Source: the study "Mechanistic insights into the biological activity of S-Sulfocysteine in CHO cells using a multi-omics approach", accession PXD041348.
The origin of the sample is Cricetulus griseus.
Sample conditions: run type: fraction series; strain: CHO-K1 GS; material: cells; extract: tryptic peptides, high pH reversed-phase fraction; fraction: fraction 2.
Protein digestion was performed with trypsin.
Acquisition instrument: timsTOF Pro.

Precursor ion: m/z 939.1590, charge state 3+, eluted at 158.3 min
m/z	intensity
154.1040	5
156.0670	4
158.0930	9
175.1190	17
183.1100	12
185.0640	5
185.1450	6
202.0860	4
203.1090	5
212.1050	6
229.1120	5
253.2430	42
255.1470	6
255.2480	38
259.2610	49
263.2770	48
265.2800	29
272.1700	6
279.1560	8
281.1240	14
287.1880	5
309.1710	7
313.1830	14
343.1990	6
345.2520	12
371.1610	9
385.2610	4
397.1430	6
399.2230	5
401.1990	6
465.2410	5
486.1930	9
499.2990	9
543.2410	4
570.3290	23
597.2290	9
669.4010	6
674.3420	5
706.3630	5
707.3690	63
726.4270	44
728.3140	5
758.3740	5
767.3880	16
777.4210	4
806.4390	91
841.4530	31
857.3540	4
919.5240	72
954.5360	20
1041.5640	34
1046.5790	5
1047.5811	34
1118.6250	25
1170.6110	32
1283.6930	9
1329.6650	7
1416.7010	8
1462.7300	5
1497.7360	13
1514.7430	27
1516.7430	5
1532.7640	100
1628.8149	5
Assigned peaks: y1-NH3 at 158.0930, y1 at 175.1190, y2-NH3 at 255.1470, y2 at 272.1700, y3 at 385.2610, b1 at 465.2410, y4 at 499.2990, y5 at 570.3290, y6 at 669.4010, b3 at 707.3690, y7 at 726.4270, b4 at 806.4390, y8 at 841.4530, b5 at 919.5240, y9 at 954.5360, y10 at 1041.5640, b6 at 1047.5811, b7 at 1118.6250, y11 at 1170.6110, y12 at 1283.6930, b9-H2O at 1329.6650, b11-H2O at 1514.7430, b11 at 1532.7640, b12-NH3 at 1628.8149
Sequences that fit:
  (+304.21)-C(+57.02)LEVLQANDNALESLDGVANLPR [99%]
Mods: a TMTpro tag on the N-terminus and carbamidomethylation on C1
Calculated monoisotopic mass: 2814.4506 Da
Mass error: +1.6 ppm
Share of listed intensity explained: 60%
Protein match: Geranylgeranyl transferase type-2 subunit alpha (Rabggta, G3HDD1)